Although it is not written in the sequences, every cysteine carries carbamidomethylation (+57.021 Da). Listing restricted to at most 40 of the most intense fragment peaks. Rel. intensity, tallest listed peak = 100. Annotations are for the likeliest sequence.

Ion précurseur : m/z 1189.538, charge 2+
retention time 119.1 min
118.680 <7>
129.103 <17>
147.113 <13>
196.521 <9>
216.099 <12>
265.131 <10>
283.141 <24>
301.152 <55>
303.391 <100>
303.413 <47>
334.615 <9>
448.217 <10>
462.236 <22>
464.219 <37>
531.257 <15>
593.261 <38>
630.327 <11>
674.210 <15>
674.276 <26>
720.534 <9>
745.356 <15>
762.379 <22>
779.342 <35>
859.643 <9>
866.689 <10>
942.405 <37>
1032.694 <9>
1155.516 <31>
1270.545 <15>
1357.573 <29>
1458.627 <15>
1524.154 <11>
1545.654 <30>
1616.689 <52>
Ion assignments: [(129.103, "y1-H2O+"), (147.113, "y1+"), (216.099, "int(TN)"), (283.141, "b3-H2O+"), (301.152, "b3+"), (448.217, "b4+"), (462.236, "int(VFTN)"), (464.219, "y4+"), (531.257, "b5-H2O+"), (593.261, "y5+"), (745.356, "b7-NH3+"), (762.379, "b7+"), (779.342, "y6+"), (942.405, "y7+"), (1155.516, "y10+"), (1270.545, "y11+"), (1357.573, "y12+"), (1458.627, "y13+"), (1545.654, "y14+"), (1616.689, "y15+")]
Proposed peptide: NSVFTNVASTSDGGVYWEGMEK 99%
Molecular formula: C103H152N26O37S; Cleavages seen: 13 of 21; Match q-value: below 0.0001; From protein: Phosphoenolpyruvate carboxykinase [GTP] (Pepck2, Q7JXB5); Residues: 372-393; Species: Drosophila melanogaster; Residues the ladder does not order: N1-V3, T5-V7, G13-V15, G19-E21

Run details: The analysed material came from Drosophila melanogaster. Digestion of the proteins employed trypsin. Precursor fragmentation: HCD.